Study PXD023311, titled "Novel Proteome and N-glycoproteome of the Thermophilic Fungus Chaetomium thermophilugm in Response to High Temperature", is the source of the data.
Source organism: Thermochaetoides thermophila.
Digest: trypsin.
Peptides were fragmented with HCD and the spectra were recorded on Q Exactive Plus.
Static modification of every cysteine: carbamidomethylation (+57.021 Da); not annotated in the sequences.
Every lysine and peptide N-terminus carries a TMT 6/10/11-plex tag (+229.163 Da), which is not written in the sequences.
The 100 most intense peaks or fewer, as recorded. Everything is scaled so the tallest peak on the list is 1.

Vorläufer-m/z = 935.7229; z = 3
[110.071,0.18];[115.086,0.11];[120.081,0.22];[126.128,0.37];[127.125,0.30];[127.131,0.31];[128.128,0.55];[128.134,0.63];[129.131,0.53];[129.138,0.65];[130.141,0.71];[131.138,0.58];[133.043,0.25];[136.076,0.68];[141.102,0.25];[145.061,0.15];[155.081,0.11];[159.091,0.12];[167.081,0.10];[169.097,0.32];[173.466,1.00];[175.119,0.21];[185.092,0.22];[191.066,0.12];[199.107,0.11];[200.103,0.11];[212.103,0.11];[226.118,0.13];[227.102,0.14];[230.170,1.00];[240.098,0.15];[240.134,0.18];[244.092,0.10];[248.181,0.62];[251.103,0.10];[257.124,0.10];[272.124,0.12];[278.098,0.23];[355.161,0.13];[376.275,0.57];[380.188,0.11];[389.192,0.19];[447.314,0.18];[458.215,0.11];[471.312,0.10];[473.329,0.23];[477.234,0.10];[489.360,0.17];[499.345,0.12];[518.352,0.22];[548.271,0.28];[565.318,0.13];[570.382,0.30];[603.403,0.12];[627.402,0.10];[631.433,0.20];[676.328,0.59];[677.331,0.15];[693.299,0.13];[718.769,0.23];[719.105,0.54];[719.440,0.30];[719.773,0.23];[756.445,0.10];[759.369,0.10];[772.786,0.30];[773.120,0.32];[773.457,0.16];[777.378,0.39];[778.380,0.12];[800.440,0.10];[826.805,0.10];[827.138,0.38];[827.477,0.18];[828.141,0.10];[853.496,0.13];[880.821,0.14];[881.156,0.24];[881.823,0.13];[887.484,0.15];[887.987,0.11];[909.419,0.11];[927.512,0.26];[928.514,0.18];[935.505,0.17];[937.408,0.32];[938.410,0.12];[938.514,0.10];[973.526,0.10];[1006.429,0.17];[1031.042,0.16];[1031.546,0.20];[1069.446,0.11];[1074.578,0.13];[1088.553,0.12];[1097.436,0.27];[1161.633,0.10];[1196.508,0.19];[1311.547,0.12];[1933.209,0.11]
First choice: SCAQTCCVDGADYSSTYGITTSGD, probability 90%
Chemical formula: C109[13C]4H174N29[15N]O47S3; Calculated monoisotopic mass: 2804.1414 Da; Mass error: +1.9 ppm; Matched intensity: 41%; Bonds covered: 9 of 23; Species: Chaetomium thermophilum; Measured neutral mass: 2804.147 Da; Stretches of unproven order: S1-C2, D9-T21, G23-D24
Annotated peaks: 126.128 is tag reporter, 127.125 is tag reporter, 127.131 is tag reporter, 128.128 is tag reporter, 128.134 is tag reporter, 129.131 is tag reporter, 129.138 is tag reporter, 130.141 is tag reporter, 131.138 is tag reporter, 133.043 is imm. C(cam), 136.076 is imm. Y, 191.066 is y2, 230.170 is intact tag, 278.098 is y3, 477.234 is b2, 548.271 is b3, 676.328 is b4, 677.331 is b4 iso1, 759.369 is b5-H2O, 777.378 is b5, 778.380 is b5 iso1, 909.419 is a6, 937.408 is b6, 938.410 is b6 iso1, 1069.446 is a7, 1097.436 is b7, 1196.508 is b8